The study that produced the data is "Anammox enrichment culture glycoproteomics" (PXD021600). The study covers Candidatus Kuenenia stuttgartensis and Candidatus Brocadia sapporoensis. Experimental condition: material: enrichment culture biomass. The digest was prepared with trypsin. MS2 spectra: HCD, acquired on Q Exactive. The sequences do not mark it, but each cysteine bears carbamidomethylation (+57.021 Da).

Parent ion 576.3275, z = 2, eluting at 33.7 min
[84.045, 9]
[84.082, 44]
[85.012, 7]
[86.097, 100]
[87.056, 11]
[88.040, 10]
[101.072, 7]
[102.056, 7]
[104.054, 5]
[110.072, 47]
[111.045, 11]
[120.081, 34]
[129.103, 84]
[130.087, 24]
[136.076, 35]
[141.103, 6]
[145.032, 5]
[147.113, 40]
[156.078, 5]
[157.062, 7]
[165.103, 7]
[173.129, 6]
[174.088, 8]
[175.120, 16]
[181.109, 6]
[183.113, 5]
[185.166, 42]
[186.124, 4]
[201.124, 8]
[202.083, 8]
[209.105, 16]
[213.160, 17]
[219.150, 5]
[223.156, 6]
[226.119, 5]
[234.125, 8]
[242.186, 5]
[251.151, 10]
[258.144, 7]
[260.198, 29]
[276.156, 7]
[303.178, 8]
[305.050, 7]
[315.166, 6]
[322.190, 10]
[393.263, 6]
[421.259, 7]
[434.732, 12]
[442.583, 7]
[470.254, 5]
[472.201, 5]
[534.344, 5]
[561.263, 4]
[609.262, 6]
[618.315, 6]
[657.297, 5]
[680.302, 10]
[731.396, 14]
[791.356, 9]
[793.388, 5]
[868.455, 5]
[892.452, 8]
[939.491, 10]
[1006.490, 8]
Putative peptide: VIAHLQDDLK
Estimated confidence: 99%
Mods: none; Elemental formula: C51H86N14O16; Precursor error: +5.1 ppm; Bond coverage: 6 of 9; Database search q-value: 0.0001; Precursor neutral mass: 1150.640 Da; Residues the ladder does not order: V1-I2, Q6-D8
Fragment assignments:
147.113 → y1 +K
260.198 → y2 +L
618.315 → y5 +QDD
731.396 → y6 +L
868.455 → y7 +H
434.732 → y7^2
939.491 → y8 +A
470.254 → y8^2
213.160 → b2 +VI
421.259 → b4 +AH
534.344 → b5 +L
892.452 → b8 +QDD
129.103 → y1-18
130.087 → y1-17
242.186 → y2-18
185.166 → a2
393.263 → a4
181.109 → internal AH-28
209.105 → internal AH
223.156 → internal HL-28
251.151 → internal HL
322.190 → internal IAH
84.045 → imm(Q-17)
84.082 → imm(K-17)
86.097 → imm(L/I)
88.040 → imm(D)
101.072 → imm(Q)
110.072 → imm(H)